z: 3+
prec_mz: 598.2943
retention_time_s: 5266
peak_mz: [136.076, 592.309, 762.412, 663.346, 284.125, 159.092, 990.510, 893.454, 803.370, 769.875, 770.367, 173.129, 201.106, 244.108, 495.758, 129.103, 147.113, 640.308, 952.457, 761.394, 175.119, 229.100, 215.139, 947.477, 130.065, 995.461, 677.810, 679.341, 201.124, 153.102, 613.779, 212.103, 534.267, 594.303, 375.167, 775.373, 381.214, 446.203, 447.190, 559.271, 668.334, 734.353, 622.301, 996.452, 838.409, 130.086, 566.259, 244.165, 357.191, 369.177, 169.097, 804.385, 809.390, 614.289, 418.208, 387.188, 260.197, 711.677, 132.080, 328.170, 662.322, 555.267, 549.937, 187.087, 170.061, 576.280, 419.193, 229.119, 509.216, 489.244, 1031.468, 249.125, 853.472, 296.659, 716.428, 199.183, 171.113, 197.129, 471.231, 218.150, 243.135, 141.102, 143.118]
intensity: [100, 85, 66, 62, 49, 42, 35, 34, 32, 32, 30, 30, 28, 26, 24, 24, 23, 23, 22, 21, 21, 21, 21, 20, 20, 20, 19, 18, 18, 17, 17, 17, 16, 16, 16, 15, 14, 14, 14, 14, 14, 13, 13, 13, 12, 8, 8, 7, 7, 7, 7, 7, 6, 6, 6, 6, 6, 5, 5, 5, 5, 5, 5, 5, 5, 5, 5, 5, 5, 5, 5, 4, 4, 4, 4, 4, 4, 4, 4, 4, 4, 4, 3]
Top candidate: WGLPADYPMVAPNYAK
Reliability: secure
Modifications: none
Monoisotopic mass: 1791.8654 Da
Precursor error: -2.4 ppm
Cleavages seen: 11 of 15
Neutral mass: 1791.861 Da
Order not shown by the fragments: W1-G2, P4-D6, P12-N13
Explained peaks:
- 129.103: y1-H2O
- 130.086: y1-NH3
- 136.076: immonium Y
- 141.102: internal PA-CO
- 143.118: internal GL-CO
- 147.113: y1
- 159.092: immonium W
- 169.097: internal PA
- 171.113: internal GL
- 201.106: internal PM-CO
- 201.124: y2-NH3
- 212.103: internal PN
- 218.150: y2
- 229.100: internal PM
- 244.108: b2
- 284.125: internal PAD
- 296.659: y5++
- 328.170: internal PMV
- 357.191: b3
- 375.167: internal PNY
- 381.214: y3
- 446.203: internal APNY
- 447.190: internal PADY
- 495.758: y9++
- 592.309: y5
- 622.301: b6-H2O
- 640.308: b6
- 663.346: y6
- 762.412: y7
- 775.373: a7
- 803.370: b7
- 893.454: y8
- 990.510: y9
- 1031.468: b9

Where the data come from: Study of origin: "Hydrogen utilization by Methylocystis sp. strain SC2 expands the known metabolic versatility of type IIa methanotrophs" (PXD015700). The specimen is from Methylocystis hydrogenophila. Sample details: strain: SC2; material: cells. Enzyme used for proteolysis: trypsin. MS/MS acquired on Q Exactive.